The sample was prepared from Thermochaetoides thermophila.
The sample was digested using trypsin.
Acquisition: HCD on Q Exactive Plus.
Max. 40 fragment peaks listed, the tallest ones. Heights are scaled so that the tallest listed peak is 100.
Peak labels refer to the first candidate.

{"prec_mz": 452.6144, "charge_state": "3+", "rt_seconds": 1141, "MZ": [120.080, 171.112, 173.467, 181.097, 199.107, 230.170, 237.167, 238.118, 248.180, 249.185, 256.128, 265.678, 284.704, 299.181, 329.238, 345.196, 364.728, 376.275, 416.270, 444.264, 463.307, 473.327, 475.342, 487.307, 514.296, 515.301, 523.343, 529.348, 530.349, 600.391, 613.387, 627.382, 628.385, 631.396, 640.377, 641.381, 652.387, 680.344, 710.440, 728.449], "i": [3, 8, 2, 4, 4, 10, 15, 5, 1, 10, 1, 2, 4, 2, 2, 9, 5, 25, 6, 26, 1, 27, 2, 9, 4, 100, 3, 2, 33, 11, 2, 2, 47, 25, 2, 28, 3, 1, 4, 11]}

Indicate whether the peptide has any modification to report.
Yes, the peptide carries a TMT 6/10/11-plex tag on the N-terminus and a TMT 6/10/11-plex tag on K9.

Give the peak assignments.
376.275 [y(1) +K(tmt)], 473.327 [y(2) +P], 237.167 [y(2) 2+], 530.349 [y(3) +G], 265.678 [y(3) 2+], 631.396 [y(4) +T], 728.449 [y(5) +P], 364.728 [y(5) 2+], 345.196 [b(1) +(tmt)-D], 444.264 [b(2) +V], 515.301 [b(3) +A], 628.385 [b(4) +I], 613.387 [y(4)-H2O], 710.440 [y(5)-H2O], 416.270 [a(2)], 487.307 [a(3)], 600.391 [a(4)], 171.112 [internal VA], 181.097 [internal PT-H2O], 199.107 [internal PT], 238.118 [internal PTG-H2O], 256.128 [internal PTG], 230.170 [tag ion]

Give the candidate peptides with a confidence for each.
(tmt)-DVAIPTGPK(tmt) 0.99

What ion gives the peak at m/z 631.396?
m/z 631.396 is y(4): the last 4 residues (TGPK), charge 1+.